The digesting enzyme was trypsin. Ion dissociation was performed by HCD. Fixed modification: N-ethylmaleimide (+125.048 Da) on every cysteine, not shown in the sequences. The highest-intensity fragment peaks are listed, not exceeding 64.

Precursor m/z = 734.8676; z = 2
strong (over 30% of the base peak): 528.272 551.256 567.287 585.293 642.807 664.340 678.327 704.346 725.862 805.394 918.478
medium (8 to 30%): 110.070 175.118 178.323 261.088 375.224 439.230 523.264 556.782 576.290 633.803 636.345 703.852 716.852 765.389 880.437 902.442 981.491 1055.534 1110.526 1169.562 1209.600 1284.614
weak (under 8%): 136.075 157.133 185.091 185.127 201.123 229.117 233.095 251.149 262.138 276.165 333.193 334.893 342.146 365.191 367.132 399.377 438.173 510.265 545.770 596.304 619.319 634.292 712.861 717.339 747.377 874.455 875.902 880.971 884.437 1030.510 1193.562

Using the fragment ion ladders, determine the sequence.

In neutral form, the 2+ precursor at m/z 734.8676 has a mass of 1467.721 Da.

y series, read from the C-terminus, beginning at water plus a proton (19.018):
y1 175.118: +156.100 = R
y2 276.165: +101.047 = T
y3 439.230: +163.065 = Y
y4 510.265: +71.035 = A
y5 567.287: +57.022 = G
y6 704.346: +137.059 = H
y7 805.394: +101.048 = T
y8 918.478: +113.084 = L/I
y9 1055.534: +137.056 = H
y? 1169.562: +114.028 = a gap consistent with N, or G + G
Last y ion to MH+: 299.17 = a gap, perhaps L/I + W

b ladder, starting at 1.007 for a proton, read from the N-terminus:
b2 185.127: +184.120 = a gap, perhaps A + L/I
b? 551.256: +366.129 = a gap, not read here
b? 664.340: +113.084 = L/I
b? 765.389: +101.049 = T
b? 902.442: +137.053 = H
b? 1030.510: +128.068 = a gap, perhaps Q, or A + G
b? 1193.562: +163.052 = Y
From the final b ion to the whole peptide (MH+ minus water): 257.16 = a gap, perhaps E + K, or R + T

Given the precursor mass, the b ion at 185.127 and the y ion at 1169.562 break bonds that are 115.05 apart: D

Reading, N- to C-terminus: [184.120 Da]D[114.028 Da]HLTHGAYTR (unresolved stretches are given as masses). L = Leu or Ile.

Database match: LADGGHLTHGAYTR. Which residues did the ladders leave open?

184.120: LA, 184.121 by calculation
114.028: GG, 114.043 by calculation
The whole peptide comes to 1467.722 Da, against 1467.721 measured.

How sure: secure, 99%
Assignments: 175.12 is y(1), 276.17 is y(2), 439.23 is y(3), 510.27 is y(4), 567.29 is y(5), 704.35 is y(6), 805.39 is y(7), 918.48 is y(8), 1055.53 is y(9), 528.27 is y(9)(2+), 556.78 is y(10)(2+), 1169.56 is y(11), 585.29 is y(11)(2+), 1284.61 is y(12), 642.81 is y(12)(2+), 678.33 is y(13)(2+), 185.13 is b(2), 551.26 is b(6), 664.34 is b(7), 765.39 is b(8), 902.44 is b(9), 1030.51 is b(11), 1193.56 is b(12), 576.29 is y(11)-18(2+), 633.80 is y(12)-18(2+), 634.29 is y(12)-17(2+), 747.38 is b(8)-18, 884.44 is b(9)-18, 157.13 is a(2), 523.26 is a(6), 636.35 is a(7), 874.46 is a(9), 725.86 is parent-18(2+), 251.15 is internal-HL, 365.19 is internal-GGHL, 367.13 is internal-DGGH, 110.07 is imm. H, 136.08 is imm. Y